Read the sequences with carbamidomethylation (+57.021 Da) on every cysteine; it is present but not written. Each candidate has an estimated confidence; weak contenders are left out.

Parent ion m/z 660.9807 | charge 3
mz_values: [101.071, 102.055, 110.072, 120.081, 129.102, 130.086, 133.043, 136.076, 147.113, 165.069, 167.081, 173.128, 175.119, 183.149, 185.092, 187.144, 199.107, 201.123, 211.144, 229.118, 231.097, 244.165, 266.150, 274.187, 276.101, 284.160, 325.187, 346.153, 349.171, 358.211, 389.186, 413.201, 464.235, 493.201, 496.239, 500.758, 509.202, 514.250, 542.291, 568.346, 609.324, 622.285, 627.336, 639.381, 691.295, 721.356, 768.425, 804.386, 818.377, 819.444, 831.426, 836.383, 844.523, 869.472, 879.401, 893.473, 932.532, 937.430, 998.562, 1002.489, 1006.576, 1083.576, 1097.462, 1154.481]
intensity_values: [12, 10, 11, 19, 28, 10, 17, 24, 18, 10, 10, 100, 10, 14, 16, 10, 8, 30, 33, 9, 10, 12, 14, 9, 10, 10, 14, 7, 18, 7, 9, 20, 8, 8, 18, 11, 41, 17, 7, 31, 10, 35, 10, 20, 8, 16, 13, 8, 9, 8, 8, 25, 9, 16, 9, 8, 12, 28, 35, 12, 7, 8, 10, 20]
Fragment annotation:
173.128 a2
509.202 y4
622.285 y5
201.123 b2
129.102 y1-H2O
937.430 y8
836.383 y7
413.201 int. PSVE
1154.481 y10
349.171 y3
147.113 y1
514.250 int. PSVET
133.043 imm. C(cam)
721.356 y6
266.150 int. PSV-H2O
130.086 y1-NH3
627.336 int. PSVETL
1097.462 y9
102.055 imm. E
284.160 int. PSV
818.377 y7-H2O
Best hit: SLPSVETLGCTS[+27.9949]VICSDK [fairly high]
Mods: formylation on S12
Chemical formula: C81H137N21O32S2
Calculated mass: 1979.9180 Da
Share of listed intensity explained: 47%
Backbone bonds with an ion: 10 of 17
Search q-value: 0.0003
Precursor neutral mass: 1979.920 Da
Order taken from the database: S1-L2, P3-L8, S16-D17

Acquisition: The sample was obtained from Mus musculus. Conditions of this sample: genotype: wild type; material: skeletal muscle; extract: integral membrane fraction (carbonate-extracted); time: adult. Cleaved with trypsin.